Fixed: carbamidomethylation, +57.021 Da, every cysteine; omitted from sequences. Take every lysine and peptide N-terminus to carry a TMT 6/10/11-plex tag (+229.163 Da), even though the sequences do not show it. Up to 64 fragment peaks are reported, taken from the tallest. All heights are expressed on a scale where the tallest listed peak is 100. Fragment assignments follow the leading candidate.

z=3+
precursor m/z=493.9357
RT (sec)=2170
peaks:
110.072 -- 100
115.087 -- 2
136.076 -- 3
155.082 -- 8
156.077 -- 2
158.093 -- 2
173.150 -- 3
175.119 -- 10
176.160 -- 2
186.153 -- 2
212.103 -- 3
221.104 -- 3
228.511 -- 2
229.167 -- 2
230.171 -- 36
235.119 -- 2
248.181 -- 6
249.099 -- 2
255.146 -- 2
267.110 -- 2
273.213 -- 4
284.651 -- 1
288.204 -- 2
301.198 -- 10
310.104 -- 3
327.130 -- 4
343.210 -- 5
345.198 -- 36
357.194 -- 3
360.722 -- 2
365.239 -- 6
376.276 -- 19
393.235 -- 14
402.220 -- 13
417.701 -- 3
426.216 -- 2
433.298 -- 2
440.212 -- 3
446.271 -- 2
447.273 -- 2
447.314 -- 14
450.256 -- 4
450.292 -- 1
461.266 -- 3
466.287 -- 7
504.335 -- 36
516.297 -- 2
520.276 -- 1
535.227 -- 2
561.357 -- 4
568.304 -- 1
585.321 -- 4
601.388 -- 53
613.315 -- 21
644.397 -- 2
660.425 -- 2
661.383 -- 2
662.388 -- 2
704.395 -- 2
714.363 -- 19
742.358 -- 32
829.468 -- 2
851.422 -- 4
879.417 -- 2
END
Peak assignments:
Imm-H	110.072
internal GP	155.082
internal PN	212.103
whole tag	230.171
internal HP	235.119
internal EH-H2O	249.099
internal EH	267.110
y4 2+	301.198
b1	345.198
y1	376.276
b2	402.220
b6 2+	440.212
y2	447.314
y3	504.335
y9 2+	568.304
a4	585.321
y4	601.388
b4	613.315
a5	714.363
b5	742.358
a6	851.422
b6	879.417
Shortlist:
* N[Deamidated]GPNEHPGAK: high, 99%
Mass error: -2.1 ppm
Bond coverage: 8 of 9
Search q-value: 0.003
Taxon: Saccharomyces cerevisiae
Order not fixed by the main ion series: P3-N4

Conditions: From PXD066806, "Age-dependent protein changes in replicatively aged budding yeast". Sample organism: Saccharomyces cerevisiae. The sample: strain: BY4743 (diploid); material: isolated nuclei. The digest was prepared with trypsin. MS instrument: Q Exactive.